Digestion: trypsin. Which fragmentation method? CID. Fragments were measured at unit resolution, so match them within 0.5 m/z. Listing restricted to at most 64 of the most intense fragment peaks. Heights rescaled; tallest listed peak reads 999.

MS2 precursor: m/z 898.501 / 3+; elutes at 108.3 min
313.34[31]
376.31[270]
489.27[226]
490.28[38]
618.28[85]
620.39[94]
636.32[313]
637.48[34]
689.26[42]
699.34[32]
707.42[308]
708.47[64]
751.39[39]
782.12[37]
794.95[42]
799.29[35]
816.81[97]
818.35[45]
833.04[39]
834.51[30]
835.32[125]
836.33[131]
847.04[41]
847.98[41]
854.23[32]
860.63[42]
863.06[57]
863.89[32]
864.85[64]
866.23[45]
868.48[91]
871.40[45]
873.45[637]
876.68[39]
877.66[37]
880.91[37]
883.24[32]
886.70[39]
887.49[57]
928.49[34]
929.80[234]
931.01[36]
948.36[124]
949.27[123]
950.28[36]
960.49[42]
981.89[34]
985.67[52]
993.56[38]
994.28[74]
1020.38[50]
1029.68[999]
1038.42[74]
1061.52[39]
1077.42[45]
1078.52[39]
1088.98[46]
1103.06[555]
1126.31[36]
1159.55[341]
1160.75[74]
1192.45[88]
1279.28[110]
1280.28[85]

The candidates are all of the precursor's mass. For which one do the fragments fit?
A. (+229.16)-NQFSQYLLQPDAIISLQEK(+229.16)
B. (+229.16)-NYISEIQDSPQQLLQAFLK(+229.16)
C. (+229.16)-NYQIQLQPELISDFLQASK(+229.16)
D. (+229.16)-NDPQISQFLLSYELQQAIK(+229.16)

Best fit: B
Matched b and y ions: 6 for A, 17 for B, 3 for C and 6 for D.

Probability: 99%
Peaks accounted for: 376.31 = y1 | 489.27 = y2 | 490.28 = y2 iso1 | 618.28 = y3-H2O | 620.39 = b3 | 636.32 = y3 | 637.48 = y3 iso1 | 707.42 = y4 | 708.47 = y4 iso1 | 751.39 = y11^2 | 816.81 = b12^2 | 835.32 = y5 | 836.33 = b5 | 873.45 = b13^2 or y13^2 | 929.80 = b14^2 or y14^2 | 948.36 = y6 | 1029.68 = b16^2 | 1061.52 = y7 | 1077.42 = b7 | 1078.52 = b7 iso1 | 1103.06 = b17^2 | 1159.55 = b18^2 | 1192.45 = b8